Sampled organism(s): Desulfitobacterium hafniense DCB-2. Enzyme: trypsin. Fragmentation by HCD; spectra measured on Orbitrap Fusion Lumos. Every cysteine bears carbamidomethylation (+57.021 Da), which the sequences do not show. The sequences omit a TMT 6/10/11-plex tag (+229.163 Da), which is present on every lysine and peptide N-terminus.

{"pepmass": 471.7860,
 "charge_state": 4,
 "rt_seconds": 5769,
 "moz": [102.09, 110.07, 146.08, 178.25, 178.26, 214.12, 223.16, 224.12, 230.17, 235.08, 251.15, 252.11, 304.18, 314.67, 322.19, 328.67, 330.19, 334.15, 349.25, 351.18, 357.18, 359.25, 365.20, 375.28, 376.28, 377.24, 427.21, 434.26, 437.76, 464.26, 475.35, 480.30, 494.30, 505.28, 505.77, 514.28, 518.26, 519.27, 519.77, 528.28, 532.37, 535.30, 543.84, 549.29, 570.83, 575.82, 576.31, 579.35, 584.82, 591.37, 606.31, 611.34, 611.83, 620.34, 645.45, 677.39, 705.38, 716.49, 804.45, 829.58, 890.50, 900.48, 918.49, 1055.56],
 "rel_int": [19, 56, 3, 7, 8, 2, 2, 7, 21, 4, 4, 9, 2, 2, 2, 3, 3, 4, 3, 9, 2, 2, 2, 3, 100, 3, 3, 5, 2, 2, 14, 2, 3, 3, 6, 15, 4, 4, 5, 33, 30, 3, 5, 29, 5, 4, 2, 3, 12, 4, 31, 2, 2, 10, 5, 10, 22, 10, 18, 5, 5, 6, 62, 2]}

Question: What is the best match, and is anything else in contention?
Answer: FGDGVVNHLALGVK, 0.99

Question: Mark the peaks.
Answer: 110.07: immonium H, 214.12: int. VN, 223.16: int. HL-CO, 224.12: int. NH-CO, 230.17: cleaved tag, 251.15: int. HL, 252.11: int. NH, 322.19: int. HLA, 349.25: a1+, 351.18: int. VNH, 359.25: y1-NH3+, 365.20: int. NHL, 376.28: y1+, 377.24: b1+, 434.26: b2+, 464.26: int. VNHL, 475.35: y2+, 519.77: b8-NH3++, 528.28: b8++, 532.37: y3+, 549.29: b3+, 575.82: b9-H2O++, 576.31: b9-NH3++, 584.82: b9++, 606.31: b4+, 611.34: b10-H2O++, 611.83: b10-NH3++, 620.34: b10++, 645.45: y4+, 677.39: a5+, 705.38: b5+, 716.49: y5+, 804.45: b6+, 829.58: y6+, 890.50: a7+, 900.48: b7-H2O+, 918.49: b7+, 1055.56: b8+

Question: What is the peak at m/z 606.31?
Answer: The ion b4+ gives the peak at m/z 606.31; it corresponds to the first 4 residues (FGDG), charge 1+.

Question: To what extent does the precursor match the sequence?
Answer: Referenced to the computed m/z of 471.7831, the error is +6.1 ppm.

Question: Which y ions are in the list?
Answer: y1, y2, y3, y4, y5 and y6.